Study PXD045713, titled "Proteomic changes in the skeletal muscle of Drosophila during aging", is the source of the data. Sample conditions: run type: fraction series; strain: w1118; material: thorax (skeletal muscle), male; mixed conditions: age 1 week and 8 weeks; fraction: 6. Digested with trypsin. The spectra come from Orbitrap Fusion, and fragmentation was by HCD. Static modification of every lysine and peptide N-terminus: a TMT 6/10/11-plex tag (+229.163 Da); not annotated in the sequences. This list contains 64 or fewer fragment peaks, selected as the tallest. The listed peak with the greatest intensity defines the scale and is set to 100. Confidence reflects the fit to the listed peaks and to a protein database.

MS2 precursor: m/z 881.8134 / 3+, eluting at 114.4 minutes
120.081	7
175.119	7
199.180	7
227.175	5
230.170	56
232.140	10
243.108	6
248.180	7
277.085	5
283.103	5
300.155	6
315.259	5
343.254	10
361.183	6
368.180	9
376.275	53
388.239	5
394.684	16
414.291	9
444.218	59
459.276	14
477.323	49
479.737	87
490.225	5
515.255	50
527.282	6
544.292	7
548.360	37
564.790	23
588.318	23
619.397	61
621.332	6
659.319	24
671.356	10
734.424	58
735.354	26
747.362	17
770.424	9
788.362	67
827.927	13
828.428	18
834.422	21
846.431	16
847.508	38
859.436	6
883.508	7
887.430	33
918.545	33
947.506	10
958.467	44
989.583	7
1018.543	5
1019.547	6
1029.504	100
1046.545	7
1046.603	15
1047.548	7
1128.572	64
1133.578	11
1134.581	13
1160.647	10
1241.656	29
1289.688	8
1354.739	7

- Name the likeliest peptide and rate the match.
  EGQDEVAAVLIENGAALDAATK, 99%

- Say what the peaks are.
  {"b(8)": 1029.504, "b(5)": 788.362, "b(9)": 1128.572, "y(4)": 619.397, "y(5)": 734.424, "cleaved tag": 230.170, "y(1)": 376.275, "y(2)": 477.323, "b(7)": 958.467, "y(6)": 847.508, "y(3)": 548.360, "b(6)": 887.430, "y(7)": 918.545, "b(10)": 1241.656, "b(4)": 659.319, "y(9)": 1046.603, "y(10)": 1160.647, "y(11)": 1289.688, "b(11)": 1354.739, "LI-CO internal": 199.180, "y(8)": 989.583, "b(3)": 544.292, "EVA internal": 300.155, "NGA internal": 243.108, "a(6)": 859.436, "a(2)": 388.239, "LI internal": 227.175}

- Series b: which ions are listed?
  b3, b4, b5, b6, b7, b8, b9, b10 and b11.

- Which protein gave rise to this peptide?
  Ankyrin 2, isoform U (Ank2, M9MRX4), residues 512 to 533; it is shared, with other genes numbering 1.

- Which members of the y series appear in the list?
  y1, y2, y3, y4, y5, y6, y7, y8, y9, y10 and y11.

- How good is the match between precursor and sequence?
  Error in ppm: +0.6 (calculated m/z 881.8129).